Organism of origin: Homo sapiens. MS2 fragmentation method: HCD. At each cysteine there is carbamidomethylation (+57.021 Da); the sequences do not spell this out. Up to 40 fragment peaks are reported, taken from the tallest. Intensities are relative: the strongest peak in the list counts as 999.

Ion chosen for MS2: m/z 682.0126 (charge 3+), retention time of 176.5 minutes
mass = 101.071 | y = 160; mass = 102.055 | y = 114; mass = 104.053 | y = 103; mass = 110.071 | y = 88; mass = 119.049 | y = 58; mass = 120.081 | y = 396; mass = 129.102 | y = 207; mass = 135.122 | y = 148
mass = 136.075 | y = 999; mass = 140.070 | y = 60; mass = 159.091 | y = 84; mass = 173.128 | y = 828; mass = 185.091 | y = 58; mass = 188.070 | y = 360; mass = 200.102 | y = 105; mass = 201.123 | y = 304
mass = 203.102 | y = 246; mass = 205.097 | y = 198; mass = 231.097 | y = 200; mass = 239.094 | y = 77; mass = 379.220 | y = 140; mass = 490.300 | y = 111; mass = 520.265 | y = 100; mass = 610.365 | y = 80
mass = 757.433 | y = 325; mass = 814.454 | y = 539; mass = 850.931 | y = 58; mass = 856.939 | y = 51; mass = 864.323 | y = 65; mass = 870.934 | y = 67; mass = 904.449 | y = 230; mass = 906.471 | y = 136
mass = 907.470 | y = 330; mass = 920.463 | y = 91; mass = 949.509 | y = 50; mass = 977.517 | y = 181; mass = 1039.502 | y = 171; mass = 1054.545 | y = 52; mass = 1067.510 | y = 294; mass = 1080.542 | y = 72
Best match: TELERAFGYYGPLRSVW (99%)
Modified residues: none; Molecular formula: C96H138N24O26; Monoisotopic mass: 2043.0214 Da; Bond coverage: 8 of 16; From protein: Serine/arginine-rich splicing factor 3 (SRSF3, P84103); Residues: 24-40; Species: Homo sapiens; Residues whose order the peaks leave open: T1-E2, E4-G8, P12-S15
Peak identities:
y1 205.097
y6 757.433
y6^2 379.220
y7 814.454
y8 977.517
y14^2 850.931
y15^2 907.470
b2 231.097
b8 904.449
b9 1067.510
b15^2 870.934
b16^2 920.463
a2 203.102
imm(E) 102.055
imm(F) 120.081
imm(Y) 136.075
imm(W) 159.091